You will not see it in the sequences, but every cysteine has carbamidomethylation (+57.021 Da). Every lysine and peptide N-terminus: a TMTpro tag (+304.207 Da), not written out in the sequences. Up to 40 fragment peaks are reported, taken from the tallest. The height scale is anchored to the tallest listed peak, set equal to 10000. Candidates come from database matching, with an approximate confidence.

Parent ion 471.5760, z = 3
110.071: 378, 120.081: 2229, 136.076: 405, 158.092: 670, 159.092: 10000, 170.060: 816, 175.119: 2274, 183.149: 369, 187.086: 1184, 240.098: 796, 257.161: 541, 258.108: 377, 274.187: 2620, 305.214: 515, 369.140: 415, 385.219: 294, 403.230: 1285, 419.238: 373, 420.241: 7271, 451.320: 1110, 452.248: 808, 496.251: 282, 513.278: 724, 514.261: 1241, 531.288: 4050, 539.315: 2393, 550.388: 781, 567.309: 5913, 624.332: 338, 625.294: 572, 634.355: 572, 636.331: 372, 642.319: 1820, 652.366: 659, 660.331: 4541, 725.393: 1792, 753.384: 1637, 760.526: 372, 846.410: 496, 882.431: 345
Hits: {"DFWEQEVR": "99%"}
Elemental formula: C58[13C]7H94N14[15N]2O19; Monoisotopic mass: 1411.7057 Da; Explained intensity: 85%; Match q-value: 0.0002; Precursor neutral mass: 1411.706 Da; Stretches of unproven order: none
Peak labels:
175.119 → y1
274.187 → y2
403.230 → y3
531.288 → y4
660.331 → y5
846.410 → y6
420.241 → b1
567.309 → b2
753.384 → b3
882.431 → b4
158.092 → y1-NH3
257.161 → y2-NH3
385.219 → y3-H2O
513.278 → y4-H2O
514.261 → y4-NH3
642.319 → y5-H2O
539.315 → a2
725.393 → a3
240.098 → int EQ-H2O
258.108 → int EQ
120.081 → Imm-F
159.092 → Imm-W
305.214 → tag ion

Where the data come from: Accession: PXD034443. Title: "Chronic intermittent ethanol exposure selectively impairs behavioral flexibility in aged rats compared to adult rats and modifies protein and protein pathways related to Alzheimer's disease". Biological source: Rattus norvegicus. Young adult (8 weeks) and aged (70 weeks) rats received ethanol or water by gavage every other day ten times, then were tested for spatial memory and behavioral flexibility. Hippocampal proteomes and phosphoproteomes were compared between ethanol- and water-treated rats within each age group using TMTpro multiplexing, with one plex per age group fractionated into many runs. The digestion used trypsin. Mass spectrometer used: Q Exactive HF.